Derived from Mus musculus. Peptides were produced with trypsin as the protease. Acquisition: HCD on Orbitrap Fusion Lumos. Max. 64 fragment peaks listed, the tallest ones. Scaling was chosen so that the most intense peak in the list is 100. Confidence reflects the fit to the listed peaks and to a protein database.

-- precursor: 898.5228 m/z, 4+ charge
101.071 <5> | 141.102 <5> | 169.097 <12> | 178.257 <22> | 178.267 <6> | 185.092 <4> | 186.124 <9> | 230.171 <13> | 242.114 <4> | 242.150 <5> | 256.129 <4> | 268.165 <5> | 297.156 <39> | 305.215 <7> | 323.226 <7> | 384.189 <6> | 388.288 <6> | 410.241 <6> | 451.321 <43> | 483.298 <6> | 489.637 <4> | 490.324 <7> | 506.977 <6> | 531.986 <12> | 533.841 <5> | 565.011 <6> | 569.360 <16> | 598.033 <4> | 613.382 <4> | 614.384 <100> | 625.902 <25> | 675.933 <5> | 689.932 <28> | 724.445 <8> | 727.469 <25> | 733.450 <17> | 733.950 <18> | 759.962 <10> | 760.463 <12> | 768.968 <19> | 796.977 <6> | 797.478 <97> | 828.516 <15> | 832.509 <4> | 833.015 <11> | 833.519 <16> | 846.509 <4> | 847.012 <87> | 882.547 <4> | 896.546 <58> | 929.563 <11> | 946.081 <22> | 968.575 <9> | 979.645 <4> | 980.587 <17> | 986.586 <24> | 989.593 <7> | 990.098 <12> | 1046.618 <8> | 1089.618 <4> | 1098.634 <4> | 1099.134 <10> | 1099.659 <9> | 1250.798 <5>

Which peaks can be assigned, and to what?
101.071 [imm Q], 141.102 [internal-PA-CO], 169.097 [internal-PA], 185.092 [internal-SP], 242.150 [internal-LQ], 256.129 [internal-SPA], 297.156 [internal-PAQ], 305.215 [tag ion], 384.189 [internal-SPAQ], 410.241 [internal-PAQL], 451.321 [y1], 490.324 [b3(2+)], 533.841 [b4(2+)], 569.360 [b5(2+)], 614.384 [y2], 625.902 [b6(2+)], 689.932 [b7(2+)], 724.445 [b8-H2O(2+)], 727.469 [y3], 733.450 [b8(2+)], 733.950 [b8(2+)+i], 759.962 [b9-H2O(2+)], 760.463 [b9-H2O(2+)+i], 768.968 [b9(2+)], 797.478 [b10(2+)], 828.516 [y4], 847.012 [b11(2+)], 896.546 [b12(2+)], 929.563 [y5], 946.081 [b13(2+)], 968.575 [y6-H2O], 979.645 [b3], 980.587 [b14-H2O(2+)], 986.586 [y6], 989.593 [b14(2+)], 990.098 [b14(2+)+i], 1089.618 [b16-H2O(2+)], 1098.634 [b16(2+)], 1099.134 [b16(2+)+i], 1250.798 [b6]

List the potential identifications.
(tmtpro)-EK(tmtpro)ISALQSAGVVVSMSPAQLGTTIYK(tmtpro), high

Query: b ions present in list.
b3, b4, b5, b6, b7, b8, b9, b10, b11, b12, b13, b14 and b16.

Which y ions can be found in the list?
y1, y2, y3, y4, y5 and y6.